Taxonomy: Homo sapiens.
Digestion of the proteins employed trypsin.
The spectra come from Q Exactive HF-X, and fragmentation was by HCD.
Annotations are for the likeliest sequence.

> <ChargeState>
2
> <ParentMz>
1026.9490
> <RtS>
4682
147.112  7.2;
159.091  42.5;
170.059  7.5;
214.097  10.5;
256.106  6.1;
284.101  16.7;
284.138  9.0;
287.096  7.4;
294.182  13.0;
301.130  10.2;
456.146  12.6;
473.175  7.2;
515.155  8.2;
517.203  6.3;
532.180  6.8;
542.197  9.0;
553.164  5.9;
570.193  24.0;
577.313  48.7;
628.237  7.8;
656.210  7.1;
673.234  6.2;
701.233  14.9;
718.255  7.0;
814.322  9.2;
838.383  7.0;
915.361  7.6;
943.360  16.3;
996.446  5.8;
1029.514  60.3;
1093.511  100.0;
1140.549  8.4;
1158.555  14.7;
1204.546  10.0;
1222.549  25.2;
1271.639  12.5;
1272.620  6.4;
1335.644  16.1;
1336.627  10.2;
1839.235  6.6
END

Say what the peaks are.
147.112 [y1], 159.091 [Imm-W], 284.101 [b2-NH3], 284.138 [int PW], 287.096 [int NGD], 294.182 [y2], 301.130 [b2], 456.146 [b4-NH3], 473.175 [b4], 517.203 [int PSANM(+15.99)], 570.193 [b5-NH3], 577.313 [y4], 701.233 [b6-NH3], 718.255 [b6], 814.322 [b7-NH3], 838.383 [y6], 943.360 [b8-NH3], 996.446 [y8], 1029.514 [y9-CH4SO], 1093.511 [y9], 1158.555 [y10-CH4SO], 1204.546 [y10-H2O], 1222.549 [y10], 1271.639 [y11-CH4SO], 1335.644 [y11]

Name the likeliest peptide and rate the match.
WNGDNMLEPSANM(+15.99)PWFK
Probability correct: 0.99